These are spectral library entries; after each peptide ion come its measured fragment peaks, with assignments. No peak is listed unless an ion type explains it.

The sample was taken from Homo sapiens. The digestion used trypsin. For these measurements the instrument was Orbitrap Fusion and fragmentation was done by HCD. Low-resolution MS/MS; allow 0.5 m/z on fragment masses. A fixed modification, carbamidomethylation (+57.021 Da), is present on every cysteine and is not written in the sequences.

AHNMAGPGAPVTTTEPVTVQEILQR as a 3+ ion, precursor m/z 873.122
mass 175.0 | i 14.27 | ann y1
mass 209.1 | i 11.91 | ann b2
mass 323.1 | i 10.52 | ann b3
mass 404.3 | i 10.74 | ann b9^2+
mass 416.3 | i 12.12 | ann y3
mass 525.3 | i 13.35 | ann b5
mass 529.3 | i 13.16 | ann y4
mass 582.2 | i 12.15 | ann b6
mass 592.0 | i 9.81 | ann y10^2+
mass 658.4 | i 14.71 | ann y5
mass 736.3 | i 8.78 | ann b8
mass 779.4 | i 11.16 | ann a9
mass 786.4 | i 27.05 | ann y6
mass 787.5 | i 16.03 | ann y6 13C
mass 790.3 | i 12.98 | ann b9-NH3
mass 807.4 | i 56.74 | ann b9
mass 808.5 | i 25.63 | ann b9 13C
mass 885.5 | i 10.12 | ann y7
mass 986.6 | i 33.45 | ann y8
mass 987.5 | i 16.88 | ann y8 13C
mass 1003.6 | i 15.99 | ann b11
mass 1085.6 | i 15.58 | ann y9
mass 1182.7 | i 100.00 | ann y10
mass 1183.7 | i 78.71 | ann y10 13C
mass 1311.7 | i 15.62 | ann y11
mass 1312.7 | i 13.24 | ann y11 13C
mass 1435.5 | i 12.30 | ann b15
Reliability: confident, 99%